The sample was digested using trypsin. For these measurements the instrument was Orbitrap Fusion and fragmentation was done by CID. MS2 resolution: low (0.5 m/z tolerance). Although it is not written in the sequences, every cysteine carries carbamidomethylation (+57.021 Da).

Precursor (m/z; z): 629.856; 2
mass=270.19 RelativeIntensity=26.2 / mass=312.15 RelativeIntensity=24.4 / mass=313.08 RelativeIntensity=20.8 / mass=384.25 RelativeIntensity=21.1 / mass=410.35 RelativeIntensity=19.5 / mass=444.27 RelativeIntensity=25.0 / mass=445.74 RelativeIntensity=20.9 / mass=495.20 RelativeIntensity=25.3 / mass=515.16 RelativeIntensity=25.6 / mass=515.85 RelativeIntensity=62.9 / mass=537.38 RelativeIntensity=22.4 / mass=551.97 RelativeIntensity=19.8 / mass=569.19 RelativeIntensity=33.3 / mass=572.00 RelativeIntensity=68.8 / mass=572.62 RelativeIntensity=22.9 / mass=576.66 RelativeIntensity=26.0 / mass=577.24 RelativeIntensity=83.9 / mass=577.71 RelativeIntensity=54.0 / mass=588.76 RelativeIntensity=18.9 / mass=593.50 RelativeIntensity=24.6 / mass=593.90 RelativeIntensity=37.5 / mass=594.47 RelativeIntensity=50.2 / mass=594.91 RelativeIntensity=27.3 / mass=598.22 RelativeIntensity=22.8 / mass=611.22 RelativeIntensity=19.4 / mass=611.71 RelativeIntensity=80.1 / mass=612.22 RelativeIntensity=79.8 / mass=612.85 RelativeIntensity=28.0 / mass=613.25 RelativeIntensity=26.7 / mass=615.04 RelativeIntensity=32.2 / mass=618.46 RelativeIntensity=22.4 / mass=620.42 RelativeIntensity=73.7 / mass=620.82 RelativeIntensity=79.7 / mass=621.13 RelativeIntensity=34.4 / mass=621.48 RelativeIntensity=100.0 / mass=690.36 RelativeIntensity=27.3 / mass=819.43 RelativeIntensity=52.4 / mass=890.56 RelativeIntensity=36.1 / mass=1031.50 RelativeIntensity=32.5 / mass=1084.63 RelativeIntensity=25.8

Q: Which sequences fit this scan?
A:
- GVLVAHLQEHR, probability 0.99

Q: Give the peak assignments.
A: 270.19 b3, 312.15 y2, 410.35 y6(2+), 445.74 y7(2+), 495.20 y8(2+), 551.97 y9(2+), 569.19 y4, 577.24 b6, 620.82 prec-H2O(2+), 690.36 b7, 819.43 y6, 890.56 y7, 1084.63 b10